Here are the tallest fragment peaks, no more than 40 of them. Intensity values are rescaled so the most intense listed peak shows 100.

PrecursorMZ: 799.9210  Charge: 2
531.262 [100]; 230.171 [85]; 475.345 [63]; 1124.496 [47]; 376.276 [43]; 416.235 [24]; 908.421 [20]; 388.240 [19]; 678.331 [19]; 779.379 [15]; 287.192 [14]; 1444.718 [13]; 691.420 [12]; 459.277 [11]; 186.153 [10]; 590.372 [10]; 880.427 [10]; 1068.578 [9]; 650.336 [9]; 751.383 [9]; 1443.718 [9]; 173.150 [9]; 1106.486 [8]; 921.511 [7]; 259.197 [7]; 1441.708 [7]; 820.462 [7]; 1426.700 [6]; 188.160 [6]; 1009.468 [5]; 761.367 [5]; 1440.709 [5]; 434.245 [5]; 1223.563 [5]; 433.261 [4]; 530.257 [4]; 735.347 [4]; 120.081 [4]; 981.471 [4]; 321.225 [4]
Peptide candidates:
* [TMT6plex]-GEN[Deamidated]FTETDVK[TMT6plex] (confidence 99%)
Mods: a TMT 6/10/11-plex tag on the N-terminus, deamidation on N3 and a TMT 6/10/11-plex tag on K10 | Theoretical neutral mass: 1597.8241 Da | Error: +2.1 ppm | Cleavages seen: 9 of 9 | Source protein: Major prion protein (Prnp, P04925) | Protein's organism: Mus musculus | Observed mass: 1597.827 Da | Residues the ladder does not order: none
Matched peaks:
531.262 [100] = b3+; 230.171 [85] = whole tag; 475.345 [63] = y2+; 1124.496 [47] = b8+; 376.276 [43] = y1+; 416.235 [24] = b2+; 908.421 [20] = b6+; 388.240 [19] = a2+; 678.331 [19] = b4+; 779.379 [15] = b5+; 287.192 [14] = b1+; 1444.718 [13] = unassigned; 691.420 [12] = y4+; 459.277 [11] = unassigned; 186.153 [10] = unassigned; 590.372 [10] = y3+; 880.427 [10] = a6+; 1068.578 [9] = y7+; 650.336 [9] = a4+; 751.383 [9] = a5+; 1443.718 [9] = unassigned; 173.150 [9] = unassigned; 1106.486 [8] = b8-H2O+; 921.511 [7] = y6+; 259.197 [7] = a1+; 1441.708 [7] = unassigned; 820.462 [7] = y5+; 1426.700 [6] = unassigned; 188.160 [6] = unassigned; 1009.468 [5] = b7+; 761.367 [5] = b5-H2O+; 1440.709 [5] = unassigned; 434.245 [5] = unassigned; 1223.563 [5] = b9+; 433.261 [4] = unassigned; 530.257 [4] = unassigned; 735.347 [4] = unassigned; 120.081 [4] = imm. F; 981.471 [4] = a7+; 321.225 [4] = unassigned

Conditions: Taxon: Mus musculus.